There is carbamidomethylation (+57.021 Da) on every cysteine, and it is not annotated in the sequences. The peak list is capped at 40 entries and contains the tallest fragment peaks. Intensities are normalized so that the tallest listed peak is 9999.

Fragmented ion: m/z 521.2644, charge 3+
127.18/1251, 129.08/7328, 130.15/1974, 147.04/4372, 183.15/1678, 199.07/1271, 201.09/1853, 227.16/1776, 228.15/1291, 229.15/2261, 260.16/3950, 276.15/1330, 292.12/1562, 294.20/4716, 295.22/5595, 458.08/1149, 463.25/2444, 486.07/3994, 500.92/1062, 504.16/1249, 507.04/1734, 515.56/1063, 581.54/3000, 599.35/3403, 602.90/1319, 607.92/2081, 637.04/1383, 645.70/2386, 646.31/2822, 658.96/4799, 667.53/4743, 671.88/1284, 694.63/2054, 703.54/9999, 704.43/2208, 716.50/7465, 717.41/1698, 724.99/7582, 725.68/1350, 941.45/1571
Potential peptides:
  IDLEQMEQTVDLK | secure
Molecular formula: C66H112N16O25S
Calculated monoisotopic mass: 1560.7705 Da
Error: +0.5 ppm
Precursor neutral mass: 1560.771 Da
Residues whose order the peaks leave open: L3-Q5, M6-E7, Q8-D11
Peak labels:
127.18/1251 n/a, 129.08/7328 y1-H2O, 130.15/1974 n/a, 147.04/4372 y1, 183.15/1678 n/a, 199.07/1271 n/a, 201.09/1853 a2, 227.16/1776 n/a, 228.15/1291 n/a, 229.15/2261 b2, 260.16/3950 y2, 276.15/1330 n/a, 292.12/1562 n/a, 294.20/4716 n/a, 295.22/5595 n/a, 458.08/1149 n/a, 463.25/2444 n/a, 486.07/3994 n/a, 500.92/1062 n/a, 504.16/1249 n/a, 507.04/1734 n/a, 515.56/1063 parent-H2O+++, 581.54/3000 n/a, 599.35/3403 b5, 602.90/1319 n/a, 607.92/2081 n/a, 637.04/1383 n/a, 645.70/2386 n/a, 646.31/2822 n/a, 658.96/4799 n/a, 667.53/4743 y11++, 671.88/1284 n/a, 694.63/2054 n/a, 703.54/9999 y6, 704.43/2208 y6 M+1, 716.50/7465 n/a, 717.41/1698 n/a, 724.99/7582 y12++, 725.68/1350 n/a, 941.45/1571 n/a

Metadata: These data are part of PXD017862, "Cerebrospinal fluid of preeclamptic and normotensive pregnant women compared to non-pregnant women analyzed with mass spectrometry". Taxon: Homo sapiens. The sample: material: cerebrospinal fluid; clinical group: preeclampsia. Digested with trypsin. The instrument used was Orbitrap Fusion Lumos. MS2 resolution: low (0.5 m/z tolerance).